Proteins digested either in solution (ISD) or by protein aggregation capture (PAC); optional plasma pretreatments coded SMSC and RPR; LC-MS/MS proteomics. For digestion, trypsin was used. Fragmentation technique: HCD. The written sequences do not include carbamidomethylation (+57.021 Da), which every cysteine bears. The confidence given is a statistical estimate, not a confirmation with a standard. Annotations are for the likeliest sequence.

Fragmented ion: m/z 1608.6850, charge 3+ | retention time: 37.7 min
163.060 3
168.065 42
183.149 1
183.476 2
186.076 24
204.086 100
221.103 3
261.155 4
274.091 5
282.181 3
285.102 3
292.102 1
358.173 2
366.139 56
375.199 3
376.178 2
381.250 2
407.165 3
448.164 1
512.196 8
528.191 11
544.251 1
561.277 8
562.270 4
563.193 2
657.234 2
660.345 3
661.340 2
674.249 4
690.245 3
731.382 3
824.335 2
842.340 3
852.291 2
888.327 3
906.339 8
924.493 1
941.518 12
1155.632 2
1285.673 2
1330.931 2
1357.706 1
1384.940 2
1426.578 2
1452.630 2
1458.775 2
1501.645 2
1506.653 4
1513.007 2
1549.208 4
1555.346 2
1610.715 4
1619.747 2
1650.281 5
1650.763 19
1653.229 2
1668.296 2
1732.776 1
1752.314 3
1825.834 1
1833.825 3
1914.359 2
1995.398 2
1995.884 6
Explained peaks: none made
Likeliest peptide: no peptide assigned